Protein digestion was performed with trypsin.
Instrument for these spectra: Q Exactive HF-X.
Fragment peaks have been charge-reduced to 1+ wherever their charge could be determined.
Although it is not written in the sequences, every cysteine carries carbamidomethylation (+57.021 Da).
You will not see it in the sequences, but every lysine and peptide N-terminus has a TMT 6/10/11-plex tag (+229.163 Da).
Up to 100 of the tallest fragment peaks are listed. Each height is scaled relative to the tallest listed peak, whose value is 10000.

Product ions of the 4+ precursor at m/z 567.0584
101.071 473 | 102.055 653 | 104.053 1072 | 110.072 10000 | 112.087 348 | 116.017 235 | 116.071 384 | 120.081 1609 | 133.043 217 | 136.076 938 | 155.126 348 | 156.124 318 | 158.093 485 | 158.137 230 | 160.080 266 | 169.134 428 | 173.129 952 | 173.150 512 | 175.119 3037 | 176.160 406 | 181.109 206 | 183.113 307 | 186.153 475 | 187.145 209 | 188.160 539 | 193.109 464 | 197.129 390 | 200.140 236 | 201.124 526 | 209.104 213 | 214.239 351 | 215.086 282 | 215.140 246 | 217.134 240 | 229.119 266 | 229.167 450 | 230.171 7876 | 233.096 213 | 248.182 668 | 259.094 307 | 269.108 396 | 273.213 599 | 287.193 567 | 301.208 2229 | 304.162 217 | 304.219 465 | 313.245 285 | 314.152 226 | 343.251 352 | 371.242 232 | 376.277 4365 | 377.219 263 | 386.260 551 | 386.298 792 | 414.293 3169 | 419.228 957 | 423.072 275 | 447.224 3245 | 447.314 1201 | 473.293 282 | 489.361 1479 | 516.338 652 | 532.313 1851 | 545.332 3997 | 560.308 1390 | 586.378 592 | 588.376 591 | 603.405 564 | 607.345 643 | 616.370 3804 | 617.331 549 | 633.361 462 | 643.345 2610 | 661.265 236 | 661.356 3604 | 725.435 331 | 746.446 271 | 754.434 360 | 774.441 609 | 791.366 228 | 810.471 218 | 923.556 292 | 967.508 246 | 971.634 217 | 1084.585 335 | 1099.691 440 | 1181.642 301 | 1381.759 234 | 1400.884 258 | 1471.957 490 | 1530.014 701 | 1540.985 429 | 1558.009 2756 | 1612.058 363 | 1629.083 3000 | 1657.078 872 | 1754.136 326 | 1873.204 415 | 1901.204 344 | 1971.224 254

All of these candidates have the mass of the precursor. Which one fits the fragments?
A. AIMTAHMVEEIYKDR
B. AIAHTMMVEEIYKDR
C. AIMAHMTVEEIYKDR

C. The counts of b and y ions that match are 8 for A, 7 for B and 11 for C.

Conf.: high
Fragment matches: 102.055 -> imm. E, 104.053 -> imm. M, 110.072 -> imm. H, 112.087 -> imm. R-NH3, 136.076 -> imm. Y, 158.093 -> y1-NH3, 175.119 -> y1, 230.171 -> cleaved tag, 273.213 -> a1, 301.208 -> b1, 377.219 -> b5²⁺, 386.298 -> a2, 414.293 -> b2, 545.332 -> b3, 588.376 -> a4, 616.370 -> b4, 810.471 -> y4, 923.556 -> y5, 967.508 -> b7-H2O, 1084.585 -> b8, 1181.642 -> y7, 1381.759 -> y9